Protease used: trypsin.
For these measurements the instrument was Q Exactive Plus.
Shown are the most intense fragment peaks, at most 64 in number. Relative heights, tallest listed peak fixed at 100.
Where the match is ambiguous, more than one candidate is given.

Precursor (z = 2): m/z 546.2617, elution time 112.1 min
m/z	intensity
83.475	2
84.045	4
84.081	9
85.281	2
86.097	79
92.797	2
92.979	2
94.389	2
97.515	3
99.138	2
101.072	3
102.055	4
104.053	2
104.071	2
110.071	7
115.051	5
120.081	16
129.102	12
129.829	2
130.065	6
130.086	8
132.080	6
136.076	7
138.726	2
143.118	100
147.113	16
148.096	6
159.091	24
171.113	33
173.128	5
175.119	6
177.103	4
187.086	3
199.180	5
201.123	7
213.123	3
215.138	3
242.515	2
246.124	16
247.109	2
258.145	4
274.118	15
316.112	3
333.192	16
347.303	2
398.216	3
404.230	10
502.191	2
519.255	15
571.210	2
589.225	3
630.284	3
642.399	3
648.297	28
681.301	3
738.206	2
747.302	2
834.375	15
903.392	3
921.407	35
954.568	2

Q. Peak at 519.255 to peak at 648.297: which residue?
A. Between the peaks lies a gap of 129.042, matching glutamate (E), for which the residue mass is 129.043.

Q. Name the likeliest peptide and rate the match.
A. GLSWEDAWK, 99%

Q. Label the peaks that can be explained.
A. 147.113 y_1 +K, 333.192 y_2 +W, 404.230 y_3 +A, 519.255 y_4 +D, 648.297 y_5 +E, 834.375 y_6 +W, 921.407 y_7 +S, 171.113 b_2 +GL, 258.145 b_3 +S, 129.102 y_1-H2O, 130.086 y_1-NH3, 630.284 y_5-H2O, 903.392 y_7-H2O, 143.118 a_2, 173.128 int(LS-CO), 201.123 int(LS), 246.124 int(SW-CO), 274.118 int(SW), 316.112 int(EDA), 502.191 int(WEDA), 84.045 Imm-E-H2O, 84.081 Imm-K-NH3, 86.097 Imm-L/I, 102.055 Imm-E, 159.091 Imm-W

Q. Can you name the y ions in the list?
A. y1, y2, y3, y4, y5, y6 and y7.

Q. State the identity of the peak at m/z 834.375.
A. The m/z 834.375 peak is y_6, meaning the last 6 residues (WEDAWK), charge 1+.